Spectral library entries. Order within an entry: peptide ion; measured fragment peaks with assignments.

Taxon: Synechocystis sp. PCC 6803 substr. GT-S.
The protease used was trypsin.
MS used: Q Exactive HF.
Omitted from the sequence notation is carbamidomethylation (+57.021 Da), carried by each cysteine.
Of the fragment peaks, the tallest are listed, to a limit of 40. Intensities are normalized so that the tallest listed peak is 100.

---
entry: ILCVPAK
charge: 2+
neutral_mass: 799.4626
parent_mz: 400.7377
m_z: [86.097, 315.202, 199.180, 574.301, 616.377, 687.388, 157.133, 185.128, 335.205, 227.175, 72.081, 515.328, 414.269, 359.240, 147.113, 175.118, 63.047, 129.102, 74.061, 297.192, 232.111, 669.404, 260.107, 84.081, 474.245, 391.749, 69.070, 344.198, 458.309, 70.066, 370.228, 299.689, 130.087, 133.043, 110.072, 84.045, 308.691, 496.250, 274.122, 246.156]
I: [100, 38, 28, 23, 17, 15, 11, 8, 7, 7, 6, 6, 5, 5, 3, 3, 3, 3, 3, 2, 2, 2, 2, 2, 2, 2, 2, 2, 2, 2, 2, 2, 2, 2, 2, 2, 2, 1, 1, 1]
ion: ["immonium L/I", "y3+", "a2+", "y5+", null, "y6+", null, null, null, "b2+", "immonium V", null, "y4+", null, "y1+", null, null, "y1-H2O+", null, "y3-H2O+", "internal CV-CO", null, "internal CV", "immonium K-NH3", null, null, null, "y6++", null, "immonium P", null, null, "y1-NH3+", "immonium C(cam)", null, null, null, null, "internal LC", null]
How sure: very strong, 99%

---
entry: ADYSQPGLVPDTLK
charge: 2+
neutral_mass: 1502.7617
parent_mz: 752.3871
m_z: [939.550, 136.076, 573.324, 350.134, 437.166, 419.155, 672.399, 547.214, 565.224, 251.102, 536.285, 384.150, 379.159, 673.289, 842.500, 786.368, 998.497, 470.279, 1069.527, 216.098, 1050.582, 454.188, 187.072, 436.180, 589.283, 361.244, 545.221, 1154.637, 233.092, 361.150, 1017.479, 367.233, 754.025, 1302.541, 525.304, 780.380, 674.280, 175.090, 950.426, 392.142]
I: [100, 57, 51, 16, 12, 11, 11, 9, 8, 7, 7, 6, 6, 6, 6, 6, 6, 5, 5, 5, 5, 5, 5, 4, 4, 4, 4, 4, 4, 4, 4, 4, 4, 4, 3, 3, 3, 3, 3, 3]
ion: ["y9+", "immonium Y", "y5+", "b3+", "b4+", "b4-H2O+", "y6+", "b5-H2O+", "b5+", "internal YS", null, null, "internal YSQ", null, "y8+", null, null, "y9++", null, "internal SQ", "y10-NH3+", null, "b2+", null, null, "y3+", null, "y11+", "internal YS-H2O", "internal YSQ-H2O", null, "internal PGLV", null, null, "y10-H2O++", null, null, null, null, null]
How sure: very strong, 99%

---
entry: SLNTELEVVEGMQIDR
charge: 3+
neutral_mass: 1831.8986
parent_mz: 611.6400
m_z: [719.349, 848.392, 173.128, 531.288, 947.461, 403.229, 175.119, 201.123, 787.382, 662.328, 290.146, 769.372, 869.431, 806.414, 770.362, 886.451, 229.118, 868.441, 830.381, 527.245, 1046.529, 216.098, 640.330, 514.262, 924.415, 545.255, 735.378, 391.261, 658.340, 587.265, 243.133, 419.256, 641.320, 686.333, 458.224, 752.348, 345.141, 1175.573, 171.149, 789.406]
I: [100, 87, 38, 33, 30, 23, 22, 21, 21, 20, 17, 16, 15, 15, 15, 14, 13, 12, 11, 10, 10, 10, 9, 9, 9, 9, 8, 8, 7, 6, 6, 6, 6, 6, 6, 6, 5, 5, 5, 5]
ion: ["y6+", "y7+", "a2+", "y4+", "y8+", "y3+", "y1+", "b2+", "b7+", "y5+", "y2+", "b7-H2O+", "b8-NH3+", null, "b7-NH3+", "b8+", "internal EV", "b8-H2O+", "y7-H2O+", "b5-H2O+", "y9+", "internal NT", "b6-H2O+", "y4-NH3+", null, "b5+", null, null, "b6+", null, "internal EL", null, "b6-NH3+", null, "internal LNTE", null, "internal NTE", "y10+", null, null]
How sure: very strong, 99%

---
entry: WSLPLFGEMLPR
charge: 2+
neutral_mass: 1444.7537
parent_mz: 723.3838
m_z: [1059.565, 256.108, 849.428, 530.286, 369.192, 702.360, 159.092, 274.118, 183.149, 211.144, 130.065, 272.171, 962.510, 586.829, 1259.683, 1172.644, 516.295, 257.115, 239.081, 645.340, 246.123, 385.256, 358.212, 936.447, 257.091, 120.081, 342.182, 198.128, 704.356, 1261.667, 228.113, 210.025, 373.141, 175.119, 178.053, 725.368, 657.295, 136.076, 1174.631, 788.407]
I: [100, 43, 34, 33, 30, 30, 25, 23, 18, 18, 14, 12, 11, 11, 10, 9, 7, 7, 6, 5, 4, 4, 4, 4, 4, 3, 3, 3, 3, 3, 3, 3, 3, 3, 3, 2, 2, 2, 2, 2]
ion: ["y9+", "b2-H2O+", "y7+", "y9++", "b3-H2O+", "y6+", "immonium W", "b2+", "internal LP-CO", "internal LP", null, "y2+", "y8+", "y10++", "y11+", "y10+", "y4+", null, null, "y5+", "a2+", "y3+", "internal PLF", null, null, "immonium F", "internal MLP", null, null, null, null, null, null, "y1+", null, null, null, null, null, null]
How sure: very strong, 99%